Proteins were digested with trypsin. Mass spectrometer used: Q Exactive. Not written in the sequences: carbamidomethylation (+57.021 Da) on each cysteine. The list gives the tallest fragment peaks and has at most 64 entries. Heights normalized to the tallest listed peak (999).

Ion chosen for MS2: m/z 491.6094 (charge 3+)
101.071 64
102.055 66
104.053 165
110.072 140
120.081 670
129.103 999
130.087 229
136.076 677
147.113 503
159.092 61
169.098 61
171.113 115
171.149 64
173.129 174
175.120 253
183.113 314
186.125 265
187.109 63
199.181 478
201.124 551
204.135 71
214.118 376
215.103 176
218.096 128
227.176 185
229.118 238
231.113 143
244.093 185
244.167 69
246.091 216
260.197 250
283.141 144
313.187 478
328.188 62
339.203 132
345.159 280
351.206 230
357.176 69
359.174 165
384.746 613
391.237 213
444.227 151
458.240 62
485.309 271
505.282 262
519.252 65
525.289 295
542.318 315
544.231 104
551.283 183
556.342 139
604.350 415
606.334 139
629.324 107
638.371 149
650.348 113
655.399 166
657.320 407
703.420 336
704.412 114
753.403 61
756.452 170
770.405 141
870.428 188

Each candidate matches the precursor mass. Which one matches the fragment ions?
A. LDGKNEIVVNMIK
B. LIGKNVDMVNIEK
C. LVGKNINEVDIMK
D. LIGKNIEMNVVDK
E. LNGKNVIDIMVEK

Pick A, LDGKNEIVVNMIK.

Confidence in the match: 99%
Peak annotations: 147.113 -> y1 | 260.197 -> y2 | 391.237 -> y3 | 505.282 -> y4 | 604.350 -> y5 | 703.420 -> y6 | 229.118 -> b2 | 657.320 -> b6 | 770.405 -> b7 | 129.103 -> y1-H2O | 130.087 -> y1-NH3 | 201.124 -> a2 | 629.324 -> a6 | 313.187 -> int. VVN | 345.159 -> int. VNM | 357.176 -> int. NEI | 359.174 -> int. NMI | 444.227 -> int. VVNM | 458.240 -> int. VNMI | 102.055 -> immonium E | 104.053 -> immonium M